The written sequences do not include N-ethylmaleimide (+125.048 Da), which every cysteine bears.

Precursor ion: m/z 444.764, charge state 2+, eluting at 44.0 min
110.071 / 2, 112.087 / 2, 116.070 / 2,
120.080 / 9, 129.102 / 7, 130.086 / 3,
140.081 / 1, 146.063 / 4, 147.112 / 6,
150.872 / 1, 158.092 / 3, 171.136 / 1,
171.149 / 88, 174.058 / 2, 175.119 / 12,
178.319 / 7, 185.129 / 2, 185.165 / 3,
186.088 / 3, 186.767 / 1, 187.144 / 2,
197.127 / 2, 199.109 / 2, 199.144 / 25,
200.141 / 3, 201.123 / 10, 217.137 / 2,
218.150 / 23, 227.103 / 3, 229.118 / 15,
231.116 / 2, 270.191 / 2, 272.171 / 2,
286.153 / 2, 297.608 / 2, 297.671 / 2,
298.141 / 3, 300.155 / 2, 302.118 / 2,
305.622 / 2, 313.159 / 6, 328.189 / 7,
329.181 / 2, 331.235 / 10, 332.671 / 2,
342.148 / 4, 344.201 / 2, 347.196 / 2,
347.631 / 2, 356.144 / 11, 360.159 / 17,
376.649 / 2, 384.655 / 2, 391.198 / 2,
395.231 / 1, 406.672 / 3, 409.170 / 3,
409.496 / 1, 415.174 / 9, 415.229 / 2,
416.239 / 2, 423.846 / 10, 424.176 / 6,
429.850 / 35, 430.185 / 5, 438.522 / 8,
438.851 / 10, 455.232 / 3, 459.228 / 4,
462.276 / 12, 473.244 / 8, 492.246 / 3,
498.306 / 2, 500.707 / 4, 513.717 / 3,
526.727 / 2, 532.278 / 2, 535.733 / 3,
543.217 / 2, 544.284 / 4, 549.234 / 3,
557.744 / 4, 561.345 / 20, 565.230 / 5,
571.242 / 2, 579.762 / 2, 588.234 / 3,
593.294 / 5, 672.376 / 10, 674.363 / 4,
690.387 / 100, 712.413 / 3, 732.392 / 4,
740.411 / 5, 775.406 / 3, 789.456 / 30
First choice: VVEVMIAK
Probability: 99%
Runners-up: none in contention
Mods: none
Calculated monoisotopic mass: 887.5150 Da
Cleavages seen: 7 of 7
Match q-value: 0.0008
Explained peaks: 147.112 y1; 218.150 y2; 331.235 y3; 462.276 y4; 561.345 y5; 690.387 y6; 789.456 y7; 395.231 y7(2+); 199.144 b2; 328.189 b3; 129.102 y1-18; 130.086 y1-17; 200.141 y2-18; 201.123 y2-17; 672.376 y6-18; 171.149 a2; 185.129 internal-IA; 229.118 internal-VE; 231.116 internal-VM; 342.148 internal-EVM-18; 344.201 internal-VMI; 360.159 internal-EVM; 459.228 internal-VEVM; 473.244 internal-EVMI

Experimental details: Organisms in this study: Yarrowia lipolytica and Rhodotorula toruloides. Conditions of this sample: strain: IFO0880; material: cells; method: label-free data-dependent acquisition, Orbitrap Fusion Lumos. Digest: trypsin. Fragmentation type: HCD.